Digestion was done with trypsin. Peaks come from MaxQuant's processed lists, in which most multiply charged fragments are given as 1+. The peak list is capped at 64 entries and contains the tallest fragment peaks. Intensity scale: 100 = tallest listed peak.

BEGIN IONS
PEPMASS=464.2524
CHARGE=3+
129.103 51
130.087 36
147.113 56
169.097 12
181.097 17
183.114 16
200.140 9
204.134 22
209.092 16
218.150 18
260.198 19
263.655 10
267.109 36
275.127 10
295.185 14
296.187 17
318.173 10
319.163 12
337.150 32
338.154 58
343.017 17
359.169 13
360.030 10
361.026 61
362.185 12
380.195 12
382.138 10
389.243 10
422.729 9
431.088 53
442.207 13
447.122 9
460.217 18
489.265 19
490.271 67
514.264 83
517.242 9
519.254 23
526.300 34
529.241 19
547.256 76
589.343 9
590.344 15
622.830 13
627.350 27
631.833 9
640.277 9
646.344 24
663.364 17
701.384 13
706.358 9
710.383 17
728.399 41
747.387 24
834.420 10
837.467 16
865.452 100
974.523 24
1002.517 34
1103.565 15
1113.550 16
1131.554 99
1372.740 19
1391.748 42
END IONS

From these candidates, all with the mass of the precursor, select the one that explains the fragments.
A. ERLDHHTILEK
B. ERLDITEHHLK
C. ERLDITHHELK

Choice C, ERLDITHHELK. b and y ions matched to peaks: 5 for A, 8 for B and 13 for C.

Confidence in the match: 0.99
Annotated peaks: y1 at 147.113 | y2 at 260.198 | y3 at 389.243 | y4 at 526.300 | y4^2 at 263.655 | y5 at 663.364 | b4 at 514.264 | b5 at 627.350 | b6 at 728.399 | b7 at 865.452 | b8 at 1002.517 | b9 at 1131.554 | b10^2 at 622.830 | y1-18 at 129.103 | y1-17 at 130.087 | y5-17 at 646.344 | y6-17 at 747.387 | y8-18 at 974.523 | b6-18 at 710.383 | b9-18 at 1113.550 | a7 at 837.467 | a9 at 1103.565 | internal HEL-18 at 362.185 | internal HEL at 380.195